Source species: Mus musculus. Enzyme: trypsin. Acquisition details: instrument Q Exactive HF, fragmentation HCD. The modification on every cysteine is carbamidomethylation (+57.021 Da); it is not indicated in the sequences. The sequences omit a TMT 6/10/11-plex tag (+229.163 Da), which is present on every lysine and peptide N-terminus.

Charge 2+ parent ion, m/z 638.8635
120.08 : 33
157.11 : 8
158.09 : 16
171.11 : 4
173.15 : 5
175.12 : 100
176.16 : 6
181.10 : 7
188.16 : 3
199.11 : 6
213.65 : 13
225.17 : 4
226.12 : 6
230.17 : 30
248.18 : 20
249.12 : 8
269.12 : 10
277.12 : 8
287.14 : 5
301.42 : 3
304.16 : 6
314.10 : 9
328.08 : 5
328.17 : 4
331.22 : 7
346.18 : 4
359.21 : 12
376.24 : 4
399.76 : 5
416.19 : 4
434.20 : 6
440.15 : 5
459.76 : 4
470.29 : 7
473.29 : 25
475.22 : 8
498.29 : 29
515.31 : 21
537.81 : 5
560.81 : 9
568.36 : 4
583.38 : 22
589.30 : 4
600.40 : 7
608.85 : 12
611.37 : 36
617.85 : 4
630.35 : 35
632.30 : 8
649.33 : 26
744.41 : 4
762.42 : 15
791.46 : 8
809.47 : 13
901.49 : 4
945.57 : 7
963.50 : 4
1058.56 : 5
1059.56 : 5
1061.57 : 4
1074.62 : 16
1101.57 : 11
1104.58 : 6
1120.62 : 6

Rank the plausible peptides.
ERIPTFER
How sure: 99%

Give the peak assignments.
[(120.08, "imm(F)"), (157.11, "y1-H2O"), (158.09, "y1-NH3"), (171.11, "internal PT-CO"), (175.12, "y1"), (181.10, "internal PT-H2O"), (199.11, "internal PT"), (230.17, "intact tag"), (249.12, "internal TF"), (277.12, "internal FE"), (287.14, "y2-NH3"), (304.16, "y2"), (328.17, "internal PTF-H2O"), (331.22, "a1"), (346.18, "internal PTF"), (359.21, "b1"), (434.20, "y3-NH3"), (459.76, "y7 2+"), (475.22, "internal PTFE"), (498.29, "b2-NH3"), (515.31, "b2"), (600.40, "a3"), (611.37, "b3-NH3"), (630.35, "prec-NH3 2+"), (632.30, "y5-NH3"), (649.33, "y5"), (744.41, "y6-H2O"), (762.42, "y6"), (809.47, "b5-NH3"), (901.49, "y7-NH3")]